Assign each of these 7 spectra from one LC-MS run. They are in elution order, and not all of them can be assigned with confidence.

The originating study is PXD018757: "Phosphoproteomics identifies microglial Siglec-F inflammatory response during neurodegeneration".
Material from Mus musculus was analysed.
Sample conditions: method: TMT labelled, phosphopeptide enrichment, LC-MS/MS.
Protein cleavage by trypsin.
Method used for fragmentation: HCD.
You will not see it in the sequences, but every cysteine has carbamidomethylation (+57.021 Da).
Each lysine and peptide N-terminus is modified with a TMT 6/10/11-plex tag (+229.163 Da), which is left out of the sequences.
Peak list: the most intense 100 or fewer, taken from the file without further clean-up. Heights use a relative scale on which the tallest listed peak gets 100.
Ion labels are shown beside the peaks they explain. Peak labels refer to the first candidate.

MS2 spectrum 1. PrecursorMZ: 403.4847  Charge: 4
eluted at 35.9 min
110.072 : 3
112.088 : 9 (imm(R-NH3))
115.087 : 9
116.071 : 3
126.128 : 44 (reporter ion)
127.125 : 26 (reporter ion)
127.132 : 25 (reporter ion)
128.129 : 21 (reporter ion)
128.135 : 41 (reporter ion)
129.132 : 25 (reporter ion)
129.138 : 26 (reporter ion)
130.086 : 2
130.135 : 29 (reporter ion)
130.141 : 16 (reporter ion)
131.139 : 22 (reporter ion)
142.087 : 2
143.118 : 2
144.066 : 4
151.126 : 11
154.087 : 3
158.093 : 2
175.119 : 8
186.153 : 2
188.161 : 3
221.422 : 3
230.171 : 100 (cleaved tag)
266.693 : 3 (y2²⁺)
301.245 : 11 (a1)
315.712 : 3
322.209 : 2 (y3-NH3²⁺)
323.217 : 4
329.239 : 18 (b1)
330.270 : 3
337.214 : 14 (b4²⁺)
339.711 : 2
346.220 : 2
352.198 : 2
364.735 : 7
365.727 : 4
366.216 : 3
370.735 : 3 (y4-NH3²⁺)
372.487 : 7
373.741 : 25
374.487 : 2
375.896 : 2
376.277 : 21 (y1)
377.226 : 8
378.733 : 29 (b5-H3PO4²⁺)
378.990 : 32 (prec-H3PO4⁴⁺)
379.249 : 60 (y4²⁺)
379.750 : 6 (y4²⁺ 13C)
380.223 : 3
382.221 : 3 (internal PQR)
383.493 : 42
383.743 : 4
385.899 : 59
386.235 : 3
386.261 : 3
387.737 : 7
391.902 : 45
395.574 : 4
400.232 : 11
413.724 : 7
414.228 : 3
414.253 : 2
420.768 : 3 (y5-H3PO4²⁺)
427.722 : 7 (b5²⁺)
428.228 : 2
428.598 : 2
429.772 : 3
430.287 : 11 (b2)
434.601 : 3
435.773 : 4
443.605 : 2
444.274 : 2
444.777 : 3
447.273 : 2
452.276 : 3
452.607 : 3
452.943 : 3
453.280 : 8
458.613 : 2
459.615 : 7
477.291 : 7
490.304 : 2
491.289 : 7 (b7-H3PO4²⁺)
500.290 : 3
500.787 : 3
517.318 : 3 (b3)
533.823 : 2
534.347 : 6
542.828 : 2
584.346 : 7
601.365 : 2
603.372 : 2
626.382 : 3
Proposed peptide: VTSRT(ph)PQRK
Estimated confidence: confident, 99%
Next best: nothing close
Mass error: +1.6 ppm; Bonds covered: 7 of 8

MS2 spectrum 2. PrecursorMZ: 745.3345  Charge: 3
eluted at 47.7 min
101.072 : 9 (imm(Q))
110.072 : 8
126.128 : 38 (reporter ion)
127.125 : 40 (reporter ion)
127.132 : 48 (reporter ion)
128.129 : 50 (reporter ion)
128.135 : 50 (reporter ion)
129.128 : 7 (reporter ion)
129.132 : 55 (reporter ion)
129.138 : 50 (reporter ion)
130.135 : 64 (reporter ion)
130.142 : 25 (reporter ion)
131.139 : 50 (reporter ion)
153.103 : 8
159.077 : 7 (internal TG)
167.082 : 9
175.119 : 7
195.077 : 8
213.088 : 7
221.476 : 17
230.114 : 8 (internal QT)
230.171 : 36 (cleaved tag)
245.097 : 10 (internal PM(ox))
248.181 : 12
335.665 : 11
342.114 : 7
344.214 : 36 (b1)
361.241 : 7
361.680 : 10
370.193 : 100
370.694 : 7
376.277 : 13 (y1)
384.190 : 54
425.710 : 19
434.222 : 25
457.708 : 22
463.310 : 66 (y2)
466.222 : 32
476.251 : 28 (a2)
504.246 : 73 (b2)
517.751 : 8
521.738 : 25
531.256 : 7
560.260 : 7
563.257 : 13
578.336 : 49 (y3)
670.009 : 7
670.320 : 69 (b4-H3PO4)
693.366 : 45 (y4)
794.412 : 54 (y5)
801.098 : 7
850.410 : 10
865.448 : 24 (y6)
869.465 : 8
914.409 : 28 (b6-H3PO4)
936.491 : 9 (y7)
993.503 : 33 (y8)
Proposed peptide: NCPS(ph)PM(ox)QTGAATDDSK
Estimated confidence: confident, 99%
Next best: nothing close
Mass error: +0.8 ppm; Bonds covered: 10 of 15

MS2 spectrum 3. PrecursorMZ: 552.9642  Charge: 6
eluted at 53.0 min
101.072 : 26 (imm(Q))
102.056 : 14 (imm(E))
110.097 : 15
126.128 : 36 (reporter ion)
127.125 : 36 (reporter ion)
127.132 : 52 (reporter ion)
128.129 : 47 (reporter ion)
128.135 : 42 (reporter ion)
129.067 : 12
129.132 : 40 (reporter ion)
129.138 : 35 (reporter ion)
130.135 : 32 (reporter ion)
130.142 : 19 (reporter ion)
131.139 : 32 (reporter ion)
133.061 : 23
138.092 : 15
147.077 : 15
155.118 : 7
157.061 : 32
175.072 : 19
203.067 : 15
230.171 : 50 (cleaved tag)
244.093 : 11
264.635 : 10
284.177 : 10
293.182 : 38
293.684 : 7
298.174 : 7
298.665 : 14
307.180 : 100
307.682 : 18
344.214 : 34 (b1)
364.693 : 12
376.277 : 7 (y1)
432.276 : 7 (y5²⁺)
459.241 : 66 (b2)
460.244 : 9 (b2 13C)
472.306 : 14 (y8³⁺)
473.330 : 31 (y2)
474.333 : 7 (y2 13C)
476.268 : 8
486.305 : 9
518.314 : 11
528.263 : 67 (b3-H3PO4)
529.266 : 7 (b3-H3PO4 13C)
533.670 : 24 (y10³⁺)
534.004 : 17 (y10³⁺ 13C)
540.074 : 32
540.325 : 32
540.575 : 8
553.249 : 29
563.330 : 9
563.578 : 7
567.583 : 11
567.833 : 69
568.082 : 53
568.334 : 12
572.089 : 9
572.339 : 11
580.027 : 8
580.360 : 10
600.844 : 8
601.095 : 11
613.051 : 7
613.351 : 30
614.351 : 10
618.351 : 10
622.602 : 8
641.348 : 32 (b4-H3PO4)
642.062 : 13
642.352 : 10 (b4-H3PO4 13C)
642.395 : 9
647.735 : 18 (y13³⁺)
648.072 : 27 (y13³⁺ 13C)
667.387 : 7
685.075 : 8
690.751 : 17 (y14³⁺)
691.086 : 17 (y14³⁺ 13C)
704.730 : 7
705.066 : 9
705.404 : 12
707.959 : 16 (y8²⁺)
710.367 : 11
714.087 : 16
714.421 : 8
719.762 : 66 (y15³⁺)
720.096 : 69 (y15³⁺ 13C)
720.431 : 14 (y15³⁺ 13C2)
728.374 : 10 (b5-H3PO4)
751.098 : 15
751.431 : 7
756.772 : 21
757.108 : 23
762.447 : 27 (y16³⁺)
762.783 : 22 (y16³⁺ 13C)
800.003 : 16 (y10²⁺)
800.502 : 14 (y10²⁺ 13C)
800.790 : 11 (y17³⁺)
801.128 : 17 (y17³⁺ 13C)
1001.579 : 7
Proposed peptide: NDS(ph)LSSDQSESVRPSPPKPHRPK
Estimated confidence: possible, 50%
Next best: NDSLS(ph)SDQSESVRPSPPKPHRPK [unlikely, 25%]; NDSLSS(ph)DQSESVRPSPPKPHRPK [unlikely, 10%]; NDSLSSDQSES(ph)VRPSPPKPHRPK [unlikely, 5%]
The site of the modification is ambiguous.

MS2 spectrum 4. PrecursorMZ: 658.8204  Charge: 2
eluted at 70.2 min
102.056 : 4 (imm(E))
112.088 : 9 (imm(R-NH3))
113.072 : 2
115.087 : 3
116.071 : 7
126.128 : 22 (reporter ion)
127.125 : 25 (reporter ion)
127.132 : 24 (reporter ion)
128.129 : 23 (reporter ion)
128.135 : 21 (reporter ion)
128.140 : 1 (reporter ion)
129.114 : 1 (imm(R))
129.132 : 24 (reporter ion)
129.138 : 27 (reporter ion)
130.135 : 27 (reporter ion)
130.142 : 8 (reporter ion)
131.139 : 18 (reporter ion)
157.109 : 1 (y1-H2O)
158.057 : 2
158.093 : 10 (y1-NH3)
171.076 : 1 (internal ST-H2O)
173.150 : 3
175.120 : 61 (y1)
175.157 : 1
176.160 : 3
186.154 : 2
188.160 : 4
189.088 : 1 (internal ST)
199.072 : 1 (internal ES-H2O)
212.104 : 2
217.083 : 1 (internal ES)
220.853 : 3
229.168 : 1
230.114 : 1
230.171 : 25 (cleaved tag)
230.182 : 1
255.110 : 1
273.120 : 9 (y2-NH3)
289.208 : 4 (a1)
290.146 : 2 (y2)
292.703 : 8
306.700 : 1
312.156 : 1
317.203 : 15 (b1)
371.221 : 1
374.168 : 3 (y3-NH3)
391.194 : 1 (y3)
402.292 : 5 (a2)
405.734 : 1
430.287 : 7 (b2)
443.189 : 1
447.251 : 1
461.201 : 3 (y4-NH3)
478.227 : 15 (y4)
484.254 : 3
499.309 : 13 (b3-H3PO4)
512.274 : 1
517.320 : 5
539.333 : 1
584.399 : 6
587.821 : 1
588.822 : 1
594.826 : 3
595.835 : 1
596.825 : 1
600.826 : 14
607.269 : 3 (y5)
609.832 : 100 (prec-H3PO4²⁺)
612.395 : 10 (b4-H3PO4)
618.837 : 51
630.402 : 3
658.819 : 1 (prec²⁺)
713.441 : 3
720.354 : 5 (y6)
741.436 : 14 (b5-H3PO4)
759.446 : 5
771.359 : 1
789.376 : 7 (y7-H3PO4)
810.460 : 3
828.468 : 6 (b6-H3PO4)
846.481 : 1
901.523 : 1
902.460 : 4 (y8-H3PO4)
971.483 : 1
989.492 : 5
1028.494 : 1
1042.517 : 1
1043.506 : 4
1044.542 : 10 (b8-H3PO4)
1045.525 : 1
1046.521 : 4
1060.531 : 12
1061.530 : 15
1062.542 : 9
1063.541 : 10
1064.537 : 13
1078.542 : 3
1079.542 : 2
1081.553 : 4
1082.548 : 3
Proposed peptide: SLS(ph)LESTDR
Estimated confidence: confident, 99%
Next best: nothing close
Mass error: +2.9 ppm; Bonds covered: 8 of 8

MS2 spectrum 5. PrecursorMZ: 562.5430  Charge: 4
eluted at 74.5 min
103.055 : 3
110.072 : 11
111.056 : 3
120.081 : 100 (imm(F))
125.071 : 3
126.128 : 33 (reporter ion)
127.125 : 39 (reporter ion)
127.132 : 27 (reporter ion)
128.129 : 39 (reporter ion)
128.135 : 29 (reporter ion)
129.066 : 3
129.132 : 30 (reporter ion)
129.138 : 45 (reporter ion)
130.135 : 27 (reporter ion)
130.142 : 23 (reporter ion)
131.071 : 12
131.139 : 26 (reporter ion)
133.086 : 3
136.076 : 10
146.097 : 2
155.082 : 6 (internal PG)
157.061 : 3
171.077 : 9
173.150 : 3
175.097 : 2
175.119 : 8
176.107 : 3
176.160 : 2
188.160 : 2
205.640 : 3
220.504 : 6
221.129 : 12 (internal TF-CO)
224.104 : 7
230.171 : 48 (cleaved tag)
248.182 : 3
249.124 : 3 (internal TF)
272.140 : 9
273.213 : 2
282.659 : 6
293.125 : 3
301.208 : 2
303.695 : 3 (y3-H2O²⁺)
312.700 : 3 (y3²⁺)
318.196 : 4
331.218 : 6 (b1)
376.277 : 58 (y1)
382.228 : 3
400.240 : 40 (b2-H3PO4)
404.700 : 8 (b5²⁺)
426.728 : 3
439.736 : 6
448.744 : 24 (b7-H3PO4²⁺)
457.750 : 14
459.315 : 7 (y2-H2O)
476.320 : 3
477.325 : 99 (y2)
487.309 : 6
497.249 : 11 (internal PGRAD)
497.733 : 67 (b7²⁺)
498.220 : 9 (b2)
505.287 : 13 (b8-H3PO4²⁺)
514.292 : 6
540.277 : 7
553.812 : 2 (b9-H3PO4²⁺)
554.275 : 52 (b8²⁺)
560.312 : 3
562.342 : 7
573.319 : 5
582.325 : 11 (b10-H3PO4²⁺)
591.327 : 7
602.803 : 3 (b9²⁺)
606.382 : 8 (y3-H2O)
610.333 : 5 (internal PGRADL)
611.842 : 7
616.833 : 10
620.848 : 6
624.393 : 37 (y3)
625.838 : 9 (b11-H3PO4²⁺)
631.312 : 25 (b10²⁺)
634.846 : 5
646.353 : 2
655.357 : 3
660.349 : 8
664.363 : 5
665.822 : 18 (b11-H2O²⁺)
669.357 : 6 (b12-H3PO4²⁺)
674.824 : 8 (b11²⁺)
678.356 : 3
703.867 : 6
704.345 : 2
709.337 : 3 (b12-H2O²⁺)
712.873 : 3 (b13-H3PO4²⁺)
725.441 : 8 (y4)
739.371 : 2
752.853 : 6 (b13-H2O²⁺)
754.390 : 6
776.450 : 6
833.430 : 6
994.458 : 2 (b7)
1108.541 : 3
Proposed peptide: TS(ph)PGRADLPGSSSTFTK
Estimated confidence: confident, 98%
Next best: nothing close
Mass error: +3.5 ppm; Bonds covered: 12 of 16

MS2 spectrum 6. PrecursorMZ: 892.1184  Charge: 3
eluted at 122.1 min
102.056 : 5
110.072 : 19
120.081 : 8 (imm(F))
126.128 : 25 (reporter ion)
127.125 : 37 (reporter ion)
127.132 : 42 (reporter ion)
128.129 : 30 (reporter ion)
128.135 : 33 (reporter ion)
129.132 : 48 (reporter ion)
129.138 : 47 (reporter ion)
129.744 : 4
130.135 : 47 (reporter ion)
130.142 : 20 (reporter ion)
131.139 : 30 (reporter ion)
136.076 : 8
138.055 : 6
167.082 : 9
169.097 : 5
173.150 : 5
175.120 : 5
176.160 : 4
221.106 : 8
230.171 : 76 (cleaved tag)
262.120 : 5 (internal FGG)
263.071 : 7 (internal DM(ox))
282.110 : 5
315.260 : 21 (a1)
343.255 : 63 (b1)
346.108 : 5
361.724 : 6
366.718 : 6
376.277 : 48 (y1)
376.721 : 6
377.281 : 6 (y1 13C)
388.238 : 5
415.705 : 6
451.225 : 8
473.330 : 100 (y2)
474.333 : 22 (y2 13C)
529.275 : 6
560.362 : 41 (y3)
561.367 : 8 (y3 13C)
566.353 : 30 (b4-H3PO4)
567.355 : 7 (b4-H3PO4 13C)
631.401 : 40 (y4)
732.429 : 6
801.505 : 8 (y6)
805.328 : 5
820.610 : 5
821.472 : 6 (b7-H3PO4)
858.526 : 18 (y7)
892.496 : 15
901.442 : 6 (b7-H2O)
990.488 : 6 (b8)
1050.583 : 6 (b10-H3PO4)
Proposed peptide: IPGS(ph)PSAAASSADM(ox)TFGGLASPK
Estimated confidence: probable, 95%
Next best: nothing close
Mass error: +7.7 ppm; Bonds covered: 8 of 22

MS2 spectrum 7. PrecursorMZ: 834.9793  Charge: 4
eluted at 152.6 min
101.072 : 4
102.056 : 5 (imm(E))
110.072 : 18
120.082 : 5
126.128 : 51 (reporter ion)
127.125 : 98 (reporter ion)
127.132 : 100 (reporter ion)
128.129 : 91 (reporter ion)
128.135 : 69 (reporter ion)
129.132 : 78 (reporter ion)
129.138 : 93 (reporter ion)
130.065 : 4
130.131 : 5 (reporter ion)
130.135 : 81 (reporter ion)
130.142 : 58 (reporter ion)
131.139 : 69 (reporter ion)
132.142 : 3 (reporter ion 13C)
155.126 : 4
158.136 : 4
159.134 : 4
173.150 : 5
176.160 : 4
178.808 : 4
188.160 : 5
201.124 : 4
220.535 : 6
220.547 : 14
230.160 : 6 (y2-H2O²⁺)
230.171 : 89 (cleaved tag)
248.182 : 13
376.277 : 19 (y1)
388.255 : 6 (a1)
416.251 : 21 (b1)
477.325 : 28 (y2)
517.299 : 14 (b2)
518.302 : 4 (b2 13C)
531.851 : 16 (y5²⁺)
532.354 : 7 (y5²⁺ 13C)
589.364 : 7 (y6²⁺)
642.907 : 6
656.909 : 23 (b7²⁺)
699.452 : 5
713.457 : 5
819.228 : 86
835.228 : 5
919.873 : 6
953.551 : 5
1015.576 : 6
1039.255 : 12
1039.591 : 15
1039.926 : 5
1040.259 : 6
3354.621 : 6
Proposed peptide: WTPIIKDIM(ox)EDTIEDKLDTK
Estimated confidence: probable, 90%
Next best: nothing close
Mass error: +5.1 ppm; Bonds covered: 7 of 19